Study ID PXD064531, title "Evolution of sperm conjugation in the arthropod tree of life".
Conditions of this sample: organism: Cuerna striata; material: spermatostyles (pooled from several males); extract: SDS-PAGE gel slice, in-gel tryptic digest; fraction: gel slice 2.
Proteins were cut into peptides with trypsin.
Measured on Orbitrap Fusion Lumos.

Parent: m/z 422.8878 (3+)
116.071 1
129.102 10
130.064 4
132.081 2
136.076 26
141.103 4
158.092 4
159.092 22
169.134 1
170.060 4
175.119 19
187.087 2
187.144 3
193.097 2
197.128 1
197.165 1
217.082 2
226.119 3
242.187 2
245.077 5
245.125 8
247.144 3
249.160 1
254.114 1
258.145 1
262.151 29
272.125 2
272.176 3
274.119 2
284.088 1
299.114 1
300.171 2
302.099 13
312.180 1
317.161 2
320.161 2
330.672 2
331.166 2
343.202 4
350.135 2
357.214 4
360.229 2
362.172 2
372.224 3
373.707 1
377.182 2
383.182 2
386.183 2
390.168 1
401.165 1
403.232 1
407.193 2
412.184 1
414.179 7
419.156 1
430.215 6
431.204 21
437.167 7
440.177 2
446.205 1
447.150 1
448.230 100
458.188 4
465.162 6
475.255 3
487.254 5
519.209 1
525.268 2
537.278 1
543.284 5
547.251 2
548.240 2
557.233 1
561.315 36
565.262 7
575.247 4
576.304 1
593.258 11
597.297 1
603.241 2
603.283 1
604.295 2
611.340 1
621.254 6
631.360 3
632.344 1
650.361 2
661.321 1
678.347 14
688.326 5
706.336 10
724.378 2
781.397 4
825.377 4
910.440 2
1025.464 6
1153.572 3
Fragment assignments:
  175.119 y1
  262.151 y2
  448.230 y3
  561.315 y4
  724.378 y5
  781.397 y6
  910.440 y7
  1025.464 y8
  1153.572 y9
  242.187 b2
  357.214 b3
  543.284 b5
  706.336 b6
  158.092 y1-NH3
  245.125 y2-NH3
  430.215 y3-H2O
  431.204 y3-NH3
  525.268 b5-H2O
  688.326 b6-H2O
  678.347 a6
  217.082 int DE-CO
  245.077 int DE
  272.176 int LW-CO
  274.119 int WS
  284.088 int DEG-H2O
  300.171 int LW
  302.099 int DEG
  350.135 int EGY
  465.162 int DEGY
  136.076 Imm-Y
  159.092 Imm-W
Putative IDs:
- IKDEGYLWSR [high]
Modifications: none
Elemental formula: C58H87N15O17
Intensity explained: 68%
Residues the ladder does not order: none